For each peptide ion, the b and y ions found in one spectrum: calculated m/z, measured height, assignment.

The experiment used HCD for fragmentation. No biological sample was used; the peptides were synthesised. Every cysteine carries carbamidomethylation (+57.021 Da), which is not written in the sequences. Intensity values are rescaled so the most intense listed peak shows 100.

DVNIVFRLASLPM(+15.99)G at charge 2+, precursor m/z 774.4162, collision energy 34
215.103:10 (b2)
223.075:14 (y2)
320.127:100 (y3)
329.146:19 (b3)
433.212:4 (y4)
442.230:8 (b4)
844.468:5 (b7)
957.552:3 (b8)
1007.534:9 (y9)
1028.589:6 (b9)
1106.603:8 (y10)
1115.621:14 (b10)
1228.705:36 (b11)

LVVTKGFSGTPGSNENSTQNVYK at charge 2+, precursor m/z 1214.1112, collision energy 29
213.160:25 (b2)
310.176:15 (y2)
312.228:14 (b3)
413.276:19 (b4)
523.287:10 (y4)
541.371:10 (b5)
598.392:14 (b6)
651.346:9 (y5)
745.461:18 (b7)
832.493:11 (b8)
953.469:9 (y8)
990.562:47 (b10)
1007.977:16 (y19^2)
1058.501:29 (y20^2)
1059.527:17 (b21^2)
1108.035:13 (y21^2)
1196.554:21 (y10)
1437.661:100 (y13)
1538.708:7 (y14)
1588.797:10 (b16)
1595.730:20 (y15)
1682.762:24 (y16)
1829.830:9 (y17)
1886.852:23 (y18)

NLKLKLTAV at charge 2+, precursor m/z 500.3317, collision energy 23
118.086:100 (y1)
189.123:23 (y2)
228.134:72 (b2)
290.171:8 (y3)
356.229:7 (b3)
386.768:29 (y7^2)
403.255:6 (y4)
406.274:14 (b7^2)
441.792:38 (b8^2)
443.310:20 (y8^2)
469.313:12 (b4)
531.350:13 (y5)
597.408:9 (b5)
644.434:61 (y6)
710.492:13 (b6)
772.529:73 (y7)
811.540:19 (b7)

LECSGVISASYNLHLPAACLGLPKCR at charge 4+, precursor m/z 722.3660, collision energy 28
175.119:11 (y1)
243.134:100 (b2)
280.652:18 (y4^2)
335.150:6 (y2)
337.194:5 (y5^2)
365.705:9 (y6^2)
403.165:42 (b3)
422.247:8 (y7^2)
463.245:5 (y3)
490.197:4 (b4)
498.267:3 (y13^3)
502.262:9 (y8^2)
537.781:7 (y9^2)
547.218:6 (b5)
560.297:91 (y4)
573.300:5 (y10^2)
573.976:2 (y15^3)
621.826:54 (y11^2)
646.286:19 (b6)
657.341:23 (y17^3)
673.381:9 (y5)
678.368:24 (y12^2)
681.021:17 (y18^3)
710.031:78 (y19^3)
730.403:52 (y6)
746.897:29 (y13^2)
747.726:83 (y20^3)
759.371:6 (b7)
766.364:2 (b14^2)
780.749:9 (y21^3)
799.756:17 (y22^3)
803.439:10 (y14^2)
822.906:2 (b15^2)
828.767:8 (y23^3)
843.487:16 (y7)
860.461:19 (y15^2)
882.110:13 (y24^3)
941.993:13 (y16^2)
985.509:29 (y17^2)
1003.518:10 (y8)
1021.027:25 (y18^2)
1064.543:76 (y19^2)
1074.555:6 (y9)
1107.538:3 (b21^2)
1121.085:42 (y20^2)
1145.592:4 (y10)
1199.130:7 (y22^2)
1242.645:59 (y11)
1242.646:59 (y23^2)
1355.729:9 (y12)
1492.787:3 (y13)

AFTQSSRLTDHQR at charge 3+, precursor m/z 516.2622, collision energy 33
175.119:6 (y1)
219.113:12 (b2)
220.622:2 (y3^2)
303.178:2 (y2)
320.160:2 (b3)
328.659:1 (y5^2)
385.201:1 (y6^2)
440.236:25 (y3)
463.252:1 (y7^2)
506.768:5 (y8^2)
550.284:30 (y9^2)
555.263:2 (y4)
614.313:31 (y10^2)
664.837:100 (y11^2)
738.371:9 (y12^2)
769.395:2 (y6)
778.384:1 (b7)
891.468:1 (b8)
992.516:1 (b9)

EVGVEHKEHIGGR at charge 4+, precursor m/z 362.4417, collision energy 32
175.119:73 (y1)
270.156:16 (y5^2)
289.162:100 (y3)
311.839:15 (y8^3)
385.208:7 (b4)
398.725:16 (y7^2)
402.246:49 (y4)
406.883:19 (y11^3)
467.254:58 (y8^2)
514.251:13 (b5)
531.776:21 (y9^2)
608.309:15 (b11^2)
668.347:41 (y6)
796.442:33 (y7)

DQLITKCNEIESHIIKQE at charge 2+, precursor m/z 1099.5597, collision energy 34
244.093:100 (b2)
276.119:13 (y2)
357.177:62 (b3)
404.214:31 (y3)
470.261:9 (b4)
517.298:10 (y4)
551.763:2 (b9^2)
571.309:6 (b5)
630.382:3 (y5)
767.441:4 (y6)
784.872:13 (b13^2)
814.409:3 (y13^2)
841.414:11 (b14^2)
854.473:6 (y7)
859.434:6 (b7)
864.933:3 (y14^2)
897.956:3 (b15^2)
921.475:3 (y15^2)
962.004:4 (b16^2)
973.477:2 (b8)
978.017:2 (y16^2)
1026.033:3 (b17^2)
1102.520:3 (b9)
1344.646:2 (b11)
1431.678:3 (b12)
1499.716:3 (y12)
1568.737:2 (b13)

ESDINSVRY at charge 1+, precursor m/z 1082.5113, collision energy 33
332.109:11 (b3)
338.182:5 (y2)
437.251:6 (y3)
445.193:4 (b4)
524.283:5 (y4)
559.236:4 (b5)
638.326:6 (y5)
646.268:7 (b6)
751.410:100 (y6)
866.437:5 (y7)
901.437:21 (b8)
953.469:17 (y8)

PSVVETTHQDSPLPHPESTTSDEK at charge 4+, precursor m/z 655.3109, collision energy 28
147.113:16 (y1)
185.092:54 (b2)
276.155:58 (y2)
284.160:27 (b3)
383.229:12 (b4)
391.182:2 (y3)
426.217:13 (b8^2)
478.214:2 (y4)
479.900:1 (y13^3)
490.246:14 (b9^2)
497.222:56 (y9^2)
512.271:7 (b5)
542.602:28 (b15^3)
547.759:11 (b10^2)
565.752:2 (y10^2)
579.262:3 (y5)
589.939:2 (y16^3)
591.275:14 (b11^2)
613.319:2 (b6)
614.278:24 (y11^2)
617.967:5 (b17^3)
635.626:16 (y17^3)
639.802:8 (b12^2)
669.308:10 (y18^3)
680.310:2 (y6)
696.344:22 (b13^2)
702.991:19 (y19^3)
714.343:5 (b20^3)
714.367:5 (b7)
719.346:11 (y13^2)
744.870:4 (b14^2)
746.005:33 (y20^3)
762.862:25 (y14^2)
767.342:12 (y7)
779.028:66 (y21^3)
781.696:30 (b22^3)
812.050:77 (y22^3)
813.400:21 (b15^2)
820.376:21 (y15^2)
824.710:3 (b23^3)
841.061:100 (y23^3)
851.426:6 (b8)
884.405:13 (y16^2)
896.384:4 (y8)
952.935:6 (y17^2)
993.437:41 (y9)
1003.458:2 (y18^2)
1053.982:2 (y19^2)
1118.504:3 (y20^2)
1130.496:3 (y10)
1168.038:2 (y21^2)
1172.040:3 (b22^2)
1227.549:3 (y11)
1391.680:4 (b13)

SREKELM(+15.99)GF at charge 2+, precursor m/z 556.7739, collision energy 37
166.086:100 (y1)
223.108:79 (y2)
244.140:25 (b2)
315.664:9 (b5^2)
370.143:18 (y3)
372.206:12 (b6^2)
373.183:22 (b3)
501.278:44 (b4)
630.321:74 (b5)
743.405:38 (b6)

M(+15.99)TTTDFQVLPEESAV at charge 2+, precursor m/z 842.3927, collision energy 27
118.086:2 (y1)
189.123:5 (y2)
249.090:5 (b2)
276.155:3 (y3)
405.198:3 (y4)
566.213:6 (b5)
631.293:100 (y6)
713.281:4 (b6)
744.377:40 (y7)
841.340:10 (b7)
940.408:28 (b8)
971.504:3 (y9)
1053.492:31 (b9)

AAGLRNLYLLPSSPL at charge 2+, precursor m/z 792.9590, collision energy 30
132.102:1 (y1)
200.103:1 (b3)
229.155:100 (y2)
313.187:1 (b4)
316.187:23 (y3)
348.711:1 (b7^2)
403.219:2 (y4)
430.243:2 (b8^2)
469.288:2 (b5)
486.785:5 (b9^2)
500.271:52 (y5)
543.327:2 (b10^2)
583.331:1 (b6)
591.853:1 (b11^2)
613.356:8 (y6)
696.415:3 (b7)
726.440:1 (y7)
859.478:9 (b8)
972.562:27 (b9)
1085.647:84 (b10)
1269.731:4 (b12)
1272.731:1 (y11)
1356.763:20 (b13)